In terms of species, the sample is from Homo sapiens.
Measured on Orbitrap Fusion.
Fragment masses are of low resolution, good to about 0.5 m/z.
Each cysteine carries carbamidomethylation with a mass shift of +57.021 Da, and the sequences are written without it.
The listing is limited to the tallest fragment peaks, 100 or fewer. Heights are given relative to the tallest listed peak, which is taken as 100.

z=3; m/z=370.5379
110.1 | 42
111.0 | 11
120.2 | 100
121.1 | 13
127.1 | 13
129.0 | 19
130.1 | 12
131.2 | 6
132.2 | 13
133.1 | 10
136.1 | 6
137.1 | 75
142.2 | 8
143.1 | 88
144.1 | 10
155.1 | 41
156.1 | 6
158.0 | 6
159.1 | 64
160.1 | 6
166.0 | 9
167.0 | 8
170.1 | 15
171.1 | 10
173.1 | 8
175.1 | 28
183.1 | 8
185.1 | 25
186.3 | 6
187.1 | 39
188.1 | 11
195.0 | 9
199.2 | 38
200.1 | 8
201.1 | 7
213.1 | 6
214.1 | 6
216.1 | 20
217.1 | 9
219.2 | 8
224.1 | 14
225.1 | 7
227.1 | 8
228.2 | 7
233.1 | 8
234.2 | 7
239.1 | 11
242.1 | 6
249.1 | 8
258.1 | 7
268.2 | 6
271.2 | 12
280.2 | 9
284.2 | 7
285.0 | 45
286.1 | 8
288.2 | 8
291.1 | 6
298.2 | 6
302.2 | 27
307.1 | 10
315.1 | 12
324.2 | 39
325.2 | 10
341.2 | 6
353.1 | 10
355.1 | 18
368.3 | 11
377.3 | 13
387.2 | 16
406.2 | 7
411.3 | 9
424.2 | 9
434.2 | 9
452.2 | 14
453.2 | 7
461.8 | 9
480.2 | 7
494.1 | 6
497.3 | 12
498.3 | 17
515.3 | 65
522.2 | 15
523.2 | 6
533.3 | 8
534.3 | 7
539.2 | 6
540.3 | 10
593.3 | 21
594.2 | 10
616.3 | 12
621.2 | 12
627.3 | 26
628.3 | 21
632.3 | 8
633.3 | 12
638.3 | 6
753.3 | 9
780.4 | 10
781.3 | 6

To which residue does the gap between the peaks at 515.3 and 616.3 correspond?
The residue matching the gap of 101.0 is threonine (T), residue mass 101.0.

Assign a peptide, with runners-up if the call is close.
AVWHTNVFK[+8.0142]
Confidence: very high
Also possible: nothing close

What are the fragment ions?
immonium H at 110.1, immonium F at 120.2, y1-H2O+ at 137.1, a2+ at 143.1, y1+ at 155.1, immonium W at 159.1, y4++ at 258.1, y2-H2O+ at 284.2, b5++ at 298.2, y2+ at 302.2, b6++ at 355.1, y6++ at 377.3, b4+ at 494.1, y4+ at 515.3, y5+ at 616.3, y6+ at 753.3